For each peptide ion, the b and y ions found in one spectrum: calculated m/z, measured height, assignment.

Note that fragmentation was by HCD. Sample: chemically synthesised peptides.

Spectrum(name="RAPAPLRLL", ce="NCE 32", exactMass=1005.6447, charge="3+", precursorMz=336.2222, data=[(132.102, 2, "y1"), (228.146, 100, "b2"), (245.186, 2, "y2"), (306.216, 10, "y5²⁺"), (325.198, 2, "b3"), (381.740, 1, "b7²⁺"), (396.235, 25, "b4"), (401.287, 16, "y3"), (514.371, 35, "y4"), (611.424, 50, "y5"), (682.461, 1, "y6")])

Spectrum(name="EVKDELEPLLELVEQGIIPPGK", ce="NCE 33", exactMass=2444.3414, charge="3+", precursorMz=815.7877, data=[(147.113, 3, "y1"), (204.134, 3, "y2"), (229.118, 4, "b2"), (301.145, 1, "b5²⁺"), (301.187, 16, "y3"), (398.240, 100, "y4"), (511.324, 5, "y5"), (527.277, 7, "b9²⁺"), (583.819, 2, "b10²⁺"), (640.366, 2, "y12²⁺"), (648.340, 7, "b11²⁺"), (681.429, 6, "y7"), (704.882, 4, "b12²⁺"), (714.367, 5, "b6"), (843.409, 1, "b7"), (911.478, 4, "b16²⁺"), (938.531, 8, "y9"), (1037.599, 3, "y10"), (1053.546, 3, "b9"), (1150.683, 1, "y11"), (1166.630, 3, "b10"), (1279.726, 2, "y12"), (1295.673, 5, "b11"), (1408.757, 3, "b12")])

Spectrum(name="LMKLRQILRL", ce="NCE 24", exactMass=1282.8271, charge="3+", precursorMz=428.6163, data=[(132.102, 12, "y1"), (245.132, 4, "b2"), (321.710, 2, "b5²⁺"), (399.769, 2, "y6²⁺"), (401.287, 1, "y3"), (442.281, 1, "b7²⁺"), (456.311, 15, "y7²⁺"), (514.371, 1, "y4"), (520.359, 100, "y8²⁺"), (585.879, 66, "y9²⁺"), (642.430, 2, "y5")])

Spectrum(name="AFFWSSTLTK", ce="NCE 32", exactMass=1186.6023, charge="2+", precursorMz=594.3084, data=[(147.113, 5, "y1"), (219.113, 59, "b2"), (248.160, 13, "y2"), (361.245, 8, "y3"), (366.181, 12, "b3"), (411.721, 2, "y7²⁺"), (462.292, 7, "y4"), (485.256, 6, "y8²⁺"), (549.324, 17, "y5"), (552.261, 2, "b4"), (636.356, 100, "y6"), (639.293, 1, "b5"), (822.436, 97, "y7"), (969.504, 75, "y8"), (1116.572, 3, "y9")])

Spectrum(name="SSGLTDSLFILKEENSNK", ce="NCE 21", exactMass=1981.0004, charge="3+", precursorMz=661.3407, data=[(147.113, 4, "y1"), (175.071, 56, "b2"), (232.093, 25, "b3"), (345.177, 29, "b4"), (446.225, 5, "b5"), (481.251, 5, "y8²⁺"), (611.327, 6, "y10²⁺"), (711.385, 11, "y12²⁺"), (768.899, 26, "y13²⁺"), (819.423, 100, "y14²⁺"), (875.965, 13, "y15²⁺"), (904.475, 74, "y16²⁺")])

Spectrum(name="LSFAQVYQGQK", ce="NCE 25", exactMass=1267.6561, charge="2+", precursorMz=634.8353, data=[(147.113, 15, "y1"), (201.123, 34, "b2"), (275.171, 4, "y2"), (332.193, 32, "y3"), (348.192, 23, "b3"), (419.229, 27, "b4"), (425.725, 13, "y7²⁺"), (460.251, 24, "y4"), (461.243, 8, "y8²⁺"), (534.777, 44, "y9²⁺"), (547.287, 14, "b5"), (578.293, 14, "y10²⁺"), (623.315, 100, "y5"), (646.356, 15, "b6"), (722.383, 96, "y6"), (809.419, 3, "b7"), (850.442, 99, "y7"), (921.479, 97, "y8"), (937.478, 3, "b8"), (1068.547, 60, "y9"), (1155.579, 33, "y10")])

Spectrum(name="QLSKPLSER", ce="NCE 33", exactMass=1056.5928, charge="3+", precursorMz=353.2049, data=[(175.119, 58, "y1"), (301.169, 16, "y5²⁺"), (304.162, 9, "y2"), (365.216, 2, "y6²⁺"), (391.194, 80, "y3"), (408.732, 2, "y7²⁺"), (504.278, 41, "y4"), (601.330, 100, "y5"), (729.425, 3, "y6"), (816.457, 2, "y7")])